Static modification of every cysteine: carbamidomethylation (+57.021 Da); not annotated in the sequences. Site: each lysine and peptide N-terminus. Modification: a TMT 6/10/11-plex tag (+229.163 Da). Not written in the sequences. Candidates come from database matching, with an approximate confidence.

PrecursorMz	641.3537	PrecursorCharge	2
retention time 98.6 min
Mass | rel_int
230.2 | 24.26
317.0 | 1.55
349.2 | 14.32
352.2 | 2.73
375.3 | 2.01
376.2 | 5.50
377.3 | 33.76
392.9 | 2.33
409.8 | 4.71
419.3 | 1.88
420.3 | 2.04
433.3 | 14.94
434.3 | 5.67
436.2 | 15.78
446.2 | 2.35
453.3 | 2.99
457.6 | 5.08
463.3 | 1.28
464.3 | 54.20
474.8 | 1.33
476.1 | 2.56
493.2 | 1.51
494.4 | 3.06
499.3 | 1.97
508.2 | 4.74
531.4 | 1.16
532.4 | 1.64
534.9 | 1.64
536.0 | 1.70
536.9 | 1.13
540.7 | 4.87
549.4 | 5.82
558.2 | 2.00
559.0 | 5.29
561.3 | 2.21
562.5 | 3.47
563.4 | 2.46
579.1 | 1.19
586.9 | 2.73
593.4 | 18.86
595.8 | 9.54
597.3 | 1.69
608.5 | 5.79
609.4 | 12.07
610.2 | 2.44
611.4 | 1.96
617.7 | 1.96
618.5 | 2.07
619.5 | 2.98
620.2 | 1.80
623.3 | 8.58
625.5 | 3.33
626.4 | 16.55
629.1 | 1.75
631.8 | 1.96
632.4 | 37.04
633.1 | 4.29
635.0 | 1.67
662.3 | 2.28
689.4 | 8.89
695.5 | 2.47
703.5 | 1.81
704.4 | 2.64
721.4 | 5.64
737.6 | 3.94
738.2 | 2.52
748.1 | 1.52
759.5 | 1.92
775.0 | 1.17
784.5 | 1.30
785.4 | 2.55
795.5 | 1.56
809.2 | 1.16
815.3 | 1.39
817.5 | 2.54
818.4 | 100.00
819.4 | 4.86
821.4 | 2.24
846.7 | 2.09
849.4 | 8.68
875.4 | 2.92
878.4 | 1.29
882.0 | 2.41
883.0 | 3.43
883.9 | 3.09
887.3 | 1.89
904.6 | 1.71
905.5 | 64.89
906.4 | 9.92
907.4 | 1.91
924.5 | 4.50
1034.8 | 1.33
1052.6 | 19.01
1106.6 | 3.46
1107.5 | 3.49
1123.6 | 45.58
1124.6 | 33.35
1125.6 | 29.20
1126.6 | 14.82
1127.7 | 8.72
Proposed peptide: FSPQCGK - near certain
Modifications: only the fixed ones
Precursor mass error: -1.9 ppm
Share of listed intensity explained: 51%
Bonds covered: 6 of 6
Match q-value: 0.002
Cleavage: one end was not made by the enzyme
Ion assignments: 349.2 a1, 376.2 y1, 377.3 b1, 409.8 y5++, 433.3 y2, 434.3 y2 isotope, 436.2 a2, 446.2 b2-H2O, 453.3 y6++, 464.3 b2, 561.3 b3, 593.4 y3, 632.4 precursor-H2O++, 689.4 b4, 704.4 y4-NH3, 721.4 y4, 818.4 y5, 819.4 y5 isotope, 821.4 a5, 849.4 b5, 905.5 y6

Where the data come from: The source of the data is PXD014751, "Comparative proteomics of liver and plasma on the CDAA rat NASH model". Sample organism: Rattus norvegicus. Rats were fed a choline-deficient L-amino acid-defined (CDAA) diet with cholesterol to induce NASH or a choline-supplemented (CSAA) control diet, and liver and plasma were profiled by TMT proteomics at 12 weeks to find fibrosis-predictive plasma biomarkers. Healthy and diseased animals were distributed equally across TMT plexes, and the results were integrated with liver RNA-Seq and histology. Conditions of this sample: strain: Han Wistar (RjHan:WI); time: 12 weeks on diet; diet: CDAA and CSAA animals mixed in one TMT plex. The digest was prepared with trypsin. How were the spectra acquired? On Orbitrap Fusion Lumos, using CID. MS2 resolution: low (0.5 m/z tolerance).